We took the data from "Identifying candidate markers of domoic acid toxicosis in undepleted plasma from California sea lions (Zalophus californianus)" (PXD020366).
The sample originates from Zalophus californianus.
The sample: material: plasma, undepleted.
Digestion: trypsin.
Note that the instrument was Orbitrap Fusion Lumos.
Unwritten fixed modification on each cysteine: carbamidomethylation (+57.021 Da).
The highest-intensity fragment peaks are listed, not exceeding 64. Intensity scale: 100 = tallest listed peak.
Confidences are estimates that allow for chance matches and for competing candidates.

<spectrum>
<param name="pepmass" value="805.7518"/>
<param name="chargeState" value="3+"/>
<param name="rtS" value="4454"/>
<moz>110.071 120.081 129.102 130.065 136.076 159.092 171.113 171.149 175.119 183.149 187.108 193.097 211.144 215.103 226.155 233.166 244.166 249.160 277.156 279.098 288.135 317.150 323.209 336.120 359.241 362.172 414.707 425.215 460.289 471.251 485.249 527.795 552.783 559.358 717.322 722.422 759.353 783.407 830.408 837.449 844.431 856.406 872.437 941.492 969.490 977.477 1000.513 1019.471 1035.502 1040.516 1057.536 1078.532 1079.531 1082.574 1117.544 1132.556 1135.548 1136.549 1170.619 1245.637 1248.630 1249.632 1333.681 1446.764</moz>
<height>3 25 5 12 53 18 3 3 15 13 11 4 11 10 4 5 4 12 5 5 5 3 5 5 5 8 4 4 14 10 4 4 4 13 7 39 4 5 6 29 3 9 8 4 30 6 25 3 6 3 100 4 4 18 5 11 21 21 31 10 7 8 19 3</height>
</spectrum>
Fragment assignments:
imm(Y)	136.076
imm(W)	159.092
LG internal	171.113
y1	175.119
a2	183.149
b2	211.144
PK internal	226.155
LY-CO internal	249.160
LY internal	277.156
YD internal	279.098
TW internal	288.135
PPK internal	323.209
GYD internal	336.120
y3	359.241
y4	460.289
b8^2	485.249
y5	559.358
y6	722.422
PKMDTW internal	759.353
b7	783.407
y7	837.449
a8	941.492
b8	969.490
y8	1000.513
y9-NH3	1040.516
y9	1057.536
b9	1082.574
y10	1170.619
b10	1245.637
y11	1333.681
y12	1446.764
Top hit: IPPKMDTWLYLGYDYVTALR
Confidence in the match: 0.99
Elemental formula: C115H171N25O30S
Calculated mass: 2414.2344 Da
Precursor error: -0.4 ppm
Share of listed intensity explained: 67%
Likely co-fragmented peptide: DVFLGTFLYEYSR/2 at m/z 805.40, with b2 215.103, b3 362.172, y3 425.215, y5 717.322, y6 830.408, y7 977.477, y9 1135.548, y10 1248.630